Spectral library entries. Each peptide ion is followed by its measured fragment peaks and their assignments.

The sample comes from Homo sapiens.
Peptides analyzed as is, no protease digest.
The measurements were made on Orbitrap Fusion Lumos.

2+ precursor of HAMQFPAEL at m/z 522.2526
102.055:8[imm. E] 110.071:5[imm. H] 120.081:7[imm. F]
129.102:2 132.102:14[y_1] 141.102:2[int PA-28]
169.097:8[int PA] 181.108:2[a_2] 197.128:7
201.086:2[int AE] 209.103:9[b_2] 225.123:2
234.604:1[b_4(2+)] 243.133:30[y_2-18] 260.105:2[int MQ]
261.144:4[y_2] 270.144:2 285.134:1
298.139:18[int PAE] 322.132:5[b_3-18] 331.143:1[int AMQ]
340.144:5[b_3] 357.167:1 407.174:3[int MQF]
411.223:2[y_4-18] 429.233:10[y_4] 445.208:2[int FPAE]
468.201:30[b_4] 484.231:2 570.248:2
587.275:17[a_5] 597.259:4[b_5-18] 598.249:3[b_5-17]
615.270:100[b_5] 636.291:1 712.324:15[b_6]
755.365:8[a_7] 765.344:3[b_7-18] 783.359:37[b_7]
884.406:3[a_8] 912.402:19[b_8]
P(correct): 99%